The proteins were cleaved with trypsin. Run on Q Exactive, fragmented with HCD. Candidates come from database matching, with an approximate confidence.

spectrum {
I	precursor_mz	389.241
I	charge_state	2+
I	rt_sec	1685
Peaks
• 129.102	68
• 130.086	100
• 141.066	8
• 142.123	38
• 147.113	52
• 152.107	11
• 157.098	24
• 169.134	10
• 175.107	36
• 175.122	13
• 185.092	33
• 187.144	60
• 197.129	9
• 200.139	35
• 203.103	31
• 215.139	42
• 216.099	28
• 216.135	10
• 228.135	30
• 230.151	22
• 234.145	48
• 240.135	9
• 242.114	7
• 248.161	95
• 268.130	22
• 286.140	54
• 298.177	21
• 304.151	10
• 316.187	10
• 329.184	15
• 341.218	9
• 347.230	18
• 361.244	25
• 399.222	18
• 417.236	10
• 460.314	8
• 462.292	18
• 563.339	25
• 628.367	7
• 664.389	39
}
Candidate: ITTTITK (high)
Mods: none
Molecular formula: C34H64N8O12
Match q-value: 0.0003
Protein: Alpha-2-macroglobulin (A2M, Q7SIH1)
Species: Bos taurus
Precursor neutral mass: 776.467 Da
Order not fixed by the main ion series: none
Matched peaks: y(1) = 147.113, y(2) = 248.161, y(3) = 361.244, y(4) = 462.292, y(5) = 563.339, y(6) = 664.389, b(2) = 215.139, b(3) = 316.187, b(4) = 417.236, y(1)-H2O = 129.102, y(1)-NH3 = 130.086, y(2)-H2O = 230.151, b(2)-H2O = 197.129, b(3)-H2O = 298.177, b(4)-H2O = 399.222, a(2) = 187.144, int(TT-CO) = 175.107, int(TT-H2O) = 185.092, int(TT) = 203.103, int(TTT-H2O) = 286.140, int(TTT) = 304.151